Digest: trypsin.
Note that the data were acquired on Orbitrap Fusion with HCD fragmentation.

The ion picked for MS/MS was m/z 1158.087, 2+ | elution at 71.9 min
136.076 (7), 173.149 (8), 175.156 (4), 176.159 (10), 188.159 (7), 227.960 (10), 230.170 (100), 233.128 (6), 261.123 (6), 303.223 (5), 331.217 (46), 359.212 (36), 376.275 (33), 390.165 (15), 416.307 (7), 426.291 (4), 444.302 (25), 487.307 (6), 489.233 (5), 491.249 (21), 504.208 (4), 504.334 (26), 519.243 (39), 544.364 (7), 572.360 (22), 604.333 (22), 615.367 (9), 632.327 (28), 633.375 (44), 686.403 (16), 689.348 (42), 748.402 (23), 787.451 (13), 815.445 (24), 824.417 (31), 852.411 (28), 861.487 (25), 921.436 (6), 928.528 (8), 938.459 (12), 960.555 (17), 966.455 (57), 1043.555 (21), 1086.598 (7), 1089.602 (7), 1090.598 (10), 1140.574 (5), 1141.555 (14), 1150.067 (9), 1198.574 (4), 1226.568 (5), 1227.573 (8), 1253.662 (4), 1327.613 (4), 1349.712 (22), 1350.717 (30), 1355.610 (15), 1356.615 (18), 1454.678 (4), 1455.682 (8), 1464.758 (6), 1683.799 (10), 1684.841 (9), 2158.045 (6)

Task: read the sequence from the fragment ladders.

The precursor has m/z 1158.087 and charge 2+, which gives a neutral mass of 2314.159 Da.

y fragments, read from the C-terminus, starting with one water and one proton (19.018):
y1 376.275: +357.257 = K(+229.16)
y2 504.334: +128.059 = Q
y3 633.375: +129.041 = E
y4 748.402: +115.027 = D
y5 861.487: +113.085 = L/I
y6 960.555: +99.068 = V
y7 1089.602: +129.047 = E
y9 1349.712: +260.110 = perhaps L/I + M(+15.99), or P + Y (order unknown)
From the final y ion to the full peptide (MH+): 965.45 = a gap of unknown composition

b ions in order from the N-terminus, measured from a proton (1.007):
b1 359.212: +358.205 = E with the terminal +229.16
b2 519.243: +160.031 = C(+57.02)
b3 632.327: +113.084 = L/I
b4 689.348: +57.021 = G
b5 852.411: +163.063 = Y
b6 966.455: +114.044 = N
b8 1226.568: +260.113 = perhaps L/I + M(+15.99), or P + Y (order unknown)
b9 1355.610: +129.042 = E
b10 1454.678: +99.068 = V

Reading, N- to C-terminus: (+229.16)-EC(+57.02)LGYN{260.113}EVLDEQK(+229.16) (unresolved stretches are given as masses). L = Leu or Ile.

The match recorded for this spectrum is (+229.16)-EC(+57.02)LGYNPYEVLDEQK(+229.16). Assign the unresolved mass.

260.113 Da is PY, whose residues add up to 260.116.
The whole peptide comes to 2314.156 Da, against 2314.159 measured.

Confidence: very strong
Annotated peaks:
  230.170 intact tag
  966.455 b6
  331.217 a1
  633.375 y3
  689.348 b4
  519.243 b2
  359.212 b1
  376.275 y1
  824.417 a5
  1350.717 y9 13C
  852.411 b5
  632.327 b3
  504.334 y2
  861.487 y5
  748.402 y4
  604.333 a3
  1349.712 y9
  491.249 a2
  1356.615 b9 13C
  960.555 y6
  390.165 int. PYE
  1355.610 b9
  938.459 a6
  615.367 y3-H2O
  136.076 immonium Y
  1089.602 y7
  233.128 int. PY-CO
  487.307 y2-NH3
  261.123 int. PY
  489.233 int. PYEV
  1226.568 b8
  1327.613 a9
  1198.574 a8
  504.208 int. NPYE
  1454.678 b10